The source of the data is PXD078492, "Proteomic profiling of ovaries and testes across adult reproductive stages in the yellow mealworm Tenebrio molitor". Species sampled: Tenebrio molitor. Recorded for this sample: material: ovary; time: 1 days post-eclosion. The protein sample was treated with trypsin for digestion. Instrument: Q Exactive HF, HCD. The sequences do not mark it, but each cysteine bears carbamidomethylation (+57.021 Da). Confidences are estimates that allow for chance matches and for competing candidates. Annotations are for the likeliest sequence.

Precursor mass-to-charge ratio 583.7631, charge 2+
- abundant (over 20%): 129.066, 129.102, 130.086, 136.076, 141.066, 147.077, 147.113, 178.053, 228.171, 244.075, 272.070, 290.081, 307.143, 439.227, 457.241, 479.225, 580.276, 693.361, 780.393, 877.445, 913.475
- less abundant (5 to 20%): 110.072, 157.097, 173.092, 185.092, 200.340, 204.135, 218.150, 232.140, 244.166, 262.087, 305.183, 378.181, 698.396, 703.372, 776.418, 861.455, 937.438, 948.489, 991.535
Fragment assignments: [(147.113, "y1 +K"), (307.143, "y2 +C"), (378.181, "y3 +A"), (479.225, "y4 +T"), (580.276, "y5 +T"), (693.361, "y6 +L"), (780.393, "y7 +S"), (877.445, "y8 +P"), (439.227, "y8²⁺"), (290.081, "b2 +EC"), (129.102, "y1-H2O"), (130.086, "y1-NH3"), (272.070, "b2-H2O"), (262.087, "a2"), (157.097, "int. PS-CO"), (173.092, "int. TA"), (185.092, "int. PS")]
Best candidate: ECPSLTTACK [0.99]
Monoisotopic mass: 1165.5107 Da
Explained intensity: 53%
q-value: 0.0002
Protein match: Uncharacterized protein (GEV33_005744, A0A8J6LCC4)
Protein positions: 35-44
Species: Tenebrio molitor
Neutral mass: 1165.512 Da
Residues the ladder does not order: E1-C2